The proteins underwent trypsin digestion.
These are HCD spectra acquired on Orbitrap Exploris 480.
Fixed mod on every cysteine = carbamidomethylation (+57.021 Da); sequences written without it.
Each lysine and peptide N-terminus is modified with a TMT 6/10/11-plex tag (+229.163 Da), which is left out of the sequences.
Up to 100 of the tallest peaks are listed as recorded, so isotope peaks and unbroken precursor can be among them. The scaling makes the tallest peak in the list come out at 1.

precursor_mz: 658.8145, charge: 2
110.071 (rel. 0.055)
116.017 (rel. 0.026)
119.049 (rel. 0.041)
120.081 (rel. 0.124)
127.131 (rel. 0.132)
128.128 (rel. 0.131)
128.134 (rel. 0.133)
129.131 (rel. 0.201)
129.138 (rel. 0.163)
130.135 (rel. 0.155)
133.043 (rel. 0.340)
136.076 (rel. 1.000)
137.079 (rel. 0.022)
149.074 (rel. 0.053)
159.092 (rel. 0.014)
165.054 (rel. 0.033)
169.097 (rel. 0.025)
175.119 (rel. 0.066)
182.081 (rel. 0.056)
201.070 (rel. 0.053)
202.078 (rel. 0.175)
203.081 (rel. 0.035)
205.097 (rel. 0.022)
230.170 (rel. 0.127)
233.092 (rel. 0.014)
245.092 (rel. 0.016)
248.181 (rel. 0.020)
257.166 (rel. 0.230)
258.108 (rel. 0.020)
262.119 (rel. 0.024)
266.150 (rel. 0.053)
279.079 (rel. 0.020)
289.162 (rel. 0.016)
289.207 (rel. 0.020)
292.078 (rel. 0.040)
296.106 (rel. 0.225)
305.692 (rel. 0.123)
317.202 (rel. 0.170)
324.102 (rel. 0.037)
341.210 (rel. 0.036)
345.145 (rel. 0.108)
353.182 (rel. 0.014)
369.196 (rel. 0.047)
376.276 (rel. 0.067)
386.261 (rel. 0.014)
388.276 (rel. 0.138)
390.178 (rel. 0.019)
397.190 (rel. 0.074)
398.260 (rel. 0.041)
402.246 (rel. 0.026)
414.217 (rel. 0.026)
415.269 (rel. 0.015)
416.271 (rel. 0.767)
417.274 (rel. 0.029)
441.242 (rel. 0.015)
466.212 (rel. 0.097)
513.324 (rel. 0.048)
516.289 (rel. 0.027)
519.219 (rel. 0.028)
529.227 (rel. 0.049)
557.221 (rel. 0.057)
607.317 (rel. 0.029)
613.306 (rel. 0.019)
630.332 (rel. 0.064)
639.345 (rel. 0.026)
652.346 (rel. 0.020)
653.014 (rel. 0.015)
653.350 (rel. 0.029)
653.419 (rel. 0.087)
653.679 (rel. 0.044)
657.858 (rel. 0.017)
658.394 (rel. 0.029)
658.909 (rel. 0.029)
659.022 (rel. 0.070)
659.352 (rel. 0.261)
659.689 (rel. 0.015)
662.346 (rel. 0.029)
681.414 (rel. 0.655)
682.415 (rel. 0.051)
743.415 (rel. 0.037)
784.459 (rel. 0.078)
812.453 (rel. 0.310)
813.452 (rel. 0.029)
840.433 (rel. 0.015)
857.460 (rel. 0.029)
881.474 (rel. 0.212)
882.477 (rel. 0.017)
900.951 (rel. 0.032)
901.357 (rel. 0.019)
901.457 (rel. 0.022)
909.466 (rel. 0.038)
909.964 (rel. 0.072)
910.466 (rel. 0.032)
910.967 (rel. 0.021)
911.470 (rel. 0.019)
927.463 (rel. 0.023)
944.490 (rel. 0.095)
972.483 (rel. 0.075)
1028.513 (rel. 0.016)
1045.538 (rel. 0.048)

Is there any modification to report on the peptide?
Nope.

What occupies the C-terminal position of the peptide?
Y = tyrosine.

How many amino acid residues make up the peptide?
9 amino acid residues.

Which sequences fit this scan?
- SVPPAMCYY, 0.99

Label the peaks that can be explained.
127.13 tag reporter | 128.13 tag reporter | 128.13 tag reporter | 129.13 tag reporter | 129.14 tag reporter | 130.14 tag reporter | 133.04 Imm-C(cam) | 136.08 Imm-Y | 137.08 Imm-Y iso1 | 169.10 int PA | 182.08 y1 | 230.17 whole tag | 266.15 int PPA | 289.21 a1 | 292.08 int MC | 296.11 int CY-CO | 317.20 b1 | 324.10 int CY | 345.15 y2 | 388.28 a2 | 397.19 int PPAM | 398.26 b2-H2O | 416.27 b2 | 417.27 b2 iso1 | 513.32 b3 | 557.22 int PPAMC | 653.42 a5 | 681.41 b5 | 682.42 b5 iso1 | 784.46 a6 | 812.45 b6 | 813.45 b6 iso1 | 901.36 y7 | 944.49 a7 | 972.48 b7

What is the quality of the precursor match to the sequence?
The computed m/z is 658.8145; the error is therefore +0.1 ppm.

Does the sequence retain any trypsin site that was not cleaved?
None present.